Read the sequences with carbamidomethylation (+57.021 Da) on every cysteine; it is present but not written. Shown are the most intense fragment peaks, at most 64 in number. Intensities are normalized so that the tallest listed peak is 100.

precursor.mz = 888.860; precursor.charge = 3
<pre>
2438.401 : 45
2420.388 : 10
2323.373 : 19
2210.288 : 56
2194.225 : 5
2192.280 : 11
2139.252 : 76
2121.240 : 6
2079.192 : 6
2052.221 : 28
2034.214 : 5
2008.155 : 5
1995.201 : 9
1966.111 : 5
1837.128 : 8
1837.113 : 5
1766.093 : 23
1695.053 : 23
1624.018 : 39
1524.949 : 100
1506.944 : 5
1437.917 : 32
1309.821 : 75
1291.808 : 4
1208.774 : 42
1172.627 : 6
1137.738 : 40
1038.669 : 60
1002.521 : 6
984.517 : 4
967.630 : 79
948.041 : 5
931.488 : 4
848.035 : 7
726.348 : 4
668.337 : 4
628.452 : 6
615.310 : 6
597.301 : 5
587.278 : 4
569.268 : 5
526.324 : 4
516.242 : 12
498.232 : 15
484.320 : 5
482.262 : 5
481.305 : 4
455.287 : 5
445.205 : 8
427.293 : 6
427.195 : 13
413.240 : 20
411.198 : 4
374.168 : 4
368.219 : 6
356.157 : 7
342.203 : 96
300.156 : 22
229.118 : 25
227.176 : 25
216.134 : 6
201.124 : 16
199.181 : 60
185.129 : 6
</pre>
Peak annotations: y5 628.452; y8 967.630; y8++ 484.320; y9 1038.669; y10 1137.738; y11 1208.774; y12 1309.821; y13 1437.917; y14 1524.949; y15 1624.018; y16 1695.053; y16++ 848.035; y17 1766.093; y18 1837.128; y20 1995.201; y21 2052.221; y22 2139.252; y23 2210.288; y24 2323.373; y25 2438.401; b2 227.176; b3 342.203; b4 455.287; b5 526.324; b25 2420.388; y12-H2O 1291.808; y14-H2O 1506.944; y21-H2O 2034.214; y22-H2O 2121.240; y23-H2O 2192.280; a2 199.181; a4 427.293; internal LA 185.129; internal ID-CO 201.124; internal SK 216.134; internal ID 229.118; internal DLA 300.156; internal IDLA 413.240
First choice: LIDLASGGTAAAVSKTAVAPIERVKLL
P(correct): 99%
Alternative assignments: none found
Calculated monoisotopic mass: 2663.5586 Da
Matched intensity: 88%
Backbone bonds with an ion: 19 of 26
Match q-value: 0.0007
Neutral mass: 2663.558 Da
Order not fixed by the main ion series: G8-T9, P20-E22, R23-K25

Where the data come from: Sample from Caenorhabditis elegans. The sample: strain: syp-4::ha(ie29); gfp::cosa-1(meIs8); genotype: HA-tagged SYP-4, GFP-tagged COSA-1; material: meiotic nuclei from germline; time: young adult (48 hours after L1); medium: peptone-enriched nematode growth medium with E. coli OP50; treatment: bait: anti-HA antibody (SYP-4::HA); extract: anti-HA immunoprecipitation, in-gel digestion. The protease used was chymotrypsin.